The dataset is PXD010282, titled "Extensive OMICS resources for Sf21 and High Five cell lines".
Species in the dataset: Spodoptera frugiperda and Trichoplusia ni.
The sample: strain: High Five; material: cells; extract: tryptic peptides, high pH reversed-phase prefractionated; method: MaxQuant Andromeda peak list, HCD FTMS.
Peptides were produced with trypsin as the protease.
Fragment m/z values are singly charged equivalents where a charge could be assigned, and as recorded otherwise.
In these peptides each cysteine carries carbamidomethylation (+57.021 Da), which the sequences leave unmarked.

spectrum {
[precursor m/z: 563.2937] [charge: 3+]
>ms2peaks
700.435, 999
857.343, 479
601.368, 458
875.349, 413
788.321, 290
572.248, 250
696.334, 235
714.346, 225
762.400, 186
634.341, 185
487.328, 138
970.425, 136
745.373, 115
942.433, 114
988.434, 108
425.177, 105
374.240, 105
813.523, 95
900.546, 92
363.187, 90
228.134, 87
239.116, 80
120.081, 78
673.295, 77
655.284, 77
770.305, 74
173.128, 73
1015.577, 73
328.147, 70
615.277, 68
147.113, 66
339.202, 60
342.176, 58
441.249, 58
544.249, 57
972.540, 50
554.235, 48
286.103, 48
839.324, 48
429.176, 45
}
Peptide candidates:
* HTEGFTDSIVNLNIK (99%)
Modifications: none
Formula: C74H118N20O25
Precursor mass error: +0.9 ppm
Matched intensity: 75%
Cleavages seen: 11 of 14
Taxon: Trichoplusia ni
Observed mass: 1686.859 Da
Assigned peaks: 120.081 is Imm-F; 147.113 is y1; 228.134 is int(NL); 239.116 is b2; 328.147 is b6-H2O++; 342.176 is int(NLN); 374.240 is y3; 425.177 is b4; 429.176 is b8-H2O++; 441.249 is int(VNLN); 487.328 is y4; 544.249 is b10++; 554.235 is b5-H2O; 572.248 is b5; 601.368 is y5; 655.284 is b6-H2O; 673.295 is b6; 700.435 is y6; 770.305 is b7-H2O; 788.321 is b7; 813.523 is y7; 857.343 is b8-H2O; 875.349 is b8; 900.546 is y8; 970.425 is b9-H2O; 988.434 is b9; 1015.577 is y9